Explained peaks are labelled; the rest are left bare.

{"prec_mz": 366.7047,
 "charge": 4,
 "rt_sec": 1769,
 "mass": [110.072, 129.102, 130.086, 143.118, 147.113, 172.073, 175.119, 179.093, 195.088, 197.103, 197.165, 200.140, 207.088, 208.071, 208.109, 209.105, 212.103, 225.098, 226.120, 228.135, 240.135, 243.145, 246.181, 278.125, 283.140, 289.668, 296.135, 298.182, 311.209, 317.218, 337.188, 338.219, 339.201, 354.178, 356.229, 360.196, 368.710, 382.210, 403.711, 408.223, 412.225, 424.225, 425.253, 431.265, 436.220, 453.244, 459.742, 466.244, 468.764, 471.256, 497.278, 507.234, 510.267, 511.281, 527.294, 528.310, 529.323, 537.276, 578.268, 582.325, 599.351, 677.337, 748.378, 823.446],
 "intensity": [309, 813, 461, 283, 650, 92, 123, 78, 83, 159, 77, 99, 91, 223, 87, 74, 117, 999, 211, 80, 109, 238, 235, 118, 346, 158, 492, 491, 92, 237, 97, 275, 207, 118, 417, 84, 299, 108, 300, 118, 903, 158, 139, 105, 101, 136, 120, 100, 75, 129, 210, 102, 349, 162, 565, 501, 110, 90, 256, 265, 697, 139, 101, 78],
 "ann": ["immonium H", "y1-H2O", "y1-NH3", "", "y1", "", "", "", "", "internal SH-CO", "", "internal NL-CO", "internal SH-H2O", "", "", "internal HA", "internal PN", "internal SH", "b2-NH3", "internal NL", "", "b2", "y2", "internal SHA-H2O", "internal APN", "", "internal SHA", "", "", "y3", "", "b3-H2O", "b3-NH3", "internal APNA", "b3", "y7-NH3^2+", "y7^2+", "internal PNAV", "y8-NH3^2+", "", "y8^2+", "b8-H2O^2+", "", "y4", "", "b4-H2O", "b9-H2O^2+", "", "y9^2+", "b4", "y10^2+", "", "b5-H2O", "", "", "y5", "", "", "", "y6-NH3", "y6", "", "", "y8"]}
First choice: KNLDGISHAPNAVK
Assignment confidence: high
Other candidates: none close
PTMs: none | Calculated monoisotopic mass: 1462.7892 Da | Intensity explained: 74% | Backbone bonds with an ion: 12 of 13 | Source protein: Gamma-glutamyl hydrolase (GGH, Q92820) | Organism: Homo sapiens | Precursor neutral mass: 1462.790 Da | Stretches of unproven order: K1-N2

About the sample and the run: Material from Homo sapiens was analysed. Fragmentation method: HCD.